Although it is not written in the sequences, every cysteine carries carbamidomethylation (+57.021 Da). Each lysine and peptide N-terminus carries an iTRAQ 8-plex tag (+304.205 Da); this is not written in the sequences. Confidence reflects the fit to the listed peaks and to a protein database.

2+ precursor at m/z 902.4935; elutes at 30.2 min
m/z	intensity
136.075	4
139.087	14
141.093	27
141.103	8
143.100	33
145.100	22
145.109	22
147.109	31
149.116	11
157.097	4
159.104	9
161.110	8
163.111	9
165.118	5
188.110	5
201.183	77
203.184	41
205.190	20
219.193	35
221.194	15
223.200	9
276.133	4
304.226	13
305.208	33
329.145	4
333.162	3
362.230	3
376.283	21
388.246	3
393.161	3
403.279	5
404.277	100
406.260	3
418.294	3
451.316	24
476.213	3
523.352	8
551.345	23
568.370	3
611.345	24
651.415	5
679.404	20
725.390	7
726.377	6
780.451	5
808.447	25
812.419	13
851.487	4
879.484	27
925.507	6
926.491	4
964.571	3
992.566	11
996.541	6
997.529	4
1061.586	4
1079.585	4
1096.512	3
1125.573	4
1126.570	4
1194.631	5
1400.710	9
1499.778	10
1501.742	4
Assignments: {"y(1)+": 451.316, "y(2)+": 611.345, "y(3)+": 725.390, "y(4)+": 812.419, "y(5)+": 925.507, "y(6)+": 996.541, "y(7)+": 1125.573, "y(9)+": 1400.710, "b(1)+": 404.277, "b(2)+": 551.345, "b(3)+": 679.404, "b(4)+": 808.447, "b(5)+": 879.484, "b(6)+": 992.566, "b(7)+": 1079.585, "b(7)-H2O+": 1061.586, "a(1)+": 376.283, "a(2)+": 523.352, "a(3)+": 651.415, "a(4)+": 780.451, "a(5)+": 851.487, "a(6)+": 964.571, "int(QEA)": 329.145, "int(FQEA)": 476.213, "whole tag": 305.208, "y(7)+ iso1": 1126.570}
Peptide call: VFQEALSNCK
Chance of being right: 99%
Formula: C65[13C]14H130N20[15N]2O23S
Precursor error: -4.8 ppm
Explained intensity: 45%
Bond coverage: 9 of 9
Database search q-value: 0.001
Source protein: Phosphoglycerate kinase (pgk, B0JT86)
Protein positions: 308-317
Neutral mass: 1802.972 Da
Residues the ladder does not order: none

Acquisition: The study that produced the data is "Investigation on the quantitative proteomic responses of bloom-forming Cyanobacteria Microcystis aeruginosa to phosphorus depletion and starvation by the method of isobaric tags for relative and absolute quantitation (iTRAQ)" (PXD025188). The material is from Microcystis aeruginosa. Recorded for this sample: strain: FACHB-905; material: cells; medium: BG-11 with varied phosphorus; time: 7 days; mixed conditions: phosphorus 5.4 mg/L (2 replicates), 0.054 mg/L (3 replicates), 0 mg/L (3 replicates); fraction: SCX fraction 7. Digestion protease: trypsin. Acquisition: HCD on Q Exactive HF.